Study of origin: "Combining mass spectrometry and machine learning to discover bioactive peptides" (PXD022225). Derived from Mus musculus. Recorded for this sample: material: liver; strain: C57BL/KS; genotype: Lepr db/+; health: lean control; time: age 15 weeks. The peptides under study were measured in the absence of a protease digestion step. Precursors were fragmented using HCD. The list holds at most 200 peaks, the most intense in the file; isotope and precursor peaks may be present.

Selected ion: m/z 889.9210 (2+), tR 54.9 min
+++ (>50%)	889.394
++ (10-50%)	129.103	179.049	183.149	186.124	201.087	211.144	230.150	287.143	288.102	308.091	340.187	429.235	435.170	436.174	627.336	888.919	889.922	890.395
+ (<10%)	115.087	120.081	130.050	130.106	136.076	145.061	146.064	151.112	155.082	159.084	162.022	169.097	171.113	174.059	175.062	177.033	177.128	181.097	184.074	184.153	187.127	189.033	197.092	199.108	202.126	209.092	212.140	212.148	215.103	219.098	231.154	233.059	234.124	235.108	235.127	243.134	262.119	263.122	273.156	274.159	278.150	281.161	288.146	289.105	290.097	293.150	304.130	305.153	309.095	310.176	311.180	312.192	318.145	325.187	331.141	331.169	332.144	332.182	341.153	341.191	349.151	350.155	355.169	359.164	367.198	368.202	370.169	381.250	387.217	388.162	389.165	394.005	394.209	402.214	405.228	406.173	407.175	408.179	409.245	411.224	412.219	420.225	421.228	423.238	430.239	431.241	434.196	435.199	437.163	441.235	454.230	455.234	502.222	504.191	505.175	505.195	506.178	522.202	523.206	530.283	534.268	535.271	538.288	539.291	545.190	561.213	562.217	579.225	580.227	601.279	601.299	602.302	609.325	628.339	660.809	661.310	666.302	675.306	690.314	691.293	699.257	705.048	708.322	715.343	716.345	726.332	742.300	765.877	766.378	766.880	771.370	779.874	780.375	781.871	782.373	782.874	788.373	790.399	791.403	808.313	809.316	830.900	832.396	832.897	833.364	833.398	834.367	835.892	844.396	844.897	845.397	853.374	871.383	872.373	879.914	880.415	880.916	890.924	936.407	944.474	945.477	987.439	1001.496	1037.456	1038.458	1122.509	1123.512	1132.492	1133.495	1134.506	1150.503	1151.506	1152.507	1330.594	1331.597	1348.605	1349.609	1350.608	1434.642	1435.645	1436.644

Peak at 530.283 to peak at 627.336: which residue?
For a gap of 97.053, the match is proline (P), with residue mass 97.053.

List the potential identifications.
#1 [+42.0106]-ATKCTKCGPGYPTPLEA (90%)

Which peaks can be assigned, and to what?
[(219.10, "y2"), (332.18, "y3"), (429.24, "y4"), (530.28, "y5"), (627.34, "y6"), (790.40, "y7"), (944.47, "y9"), (1001.50, "y10"), (215.10, "b2"), (201.09, "y2-H2O"), (411.22, "y4-H2O"), (609.33, "y6-H2O"), (197.09, "b2-H2O"), (325.19, "b3-H2O"), (1134.51, "b11-H2O"), (889.92, "precursor^2"), (136.08, "Y immonium"), (430.24, "y4 13C"), (431.24, "y4 13C2"), (628.34, "y6 13C"), (791.40, "y7 13C"), (945.48, "y9 13C")]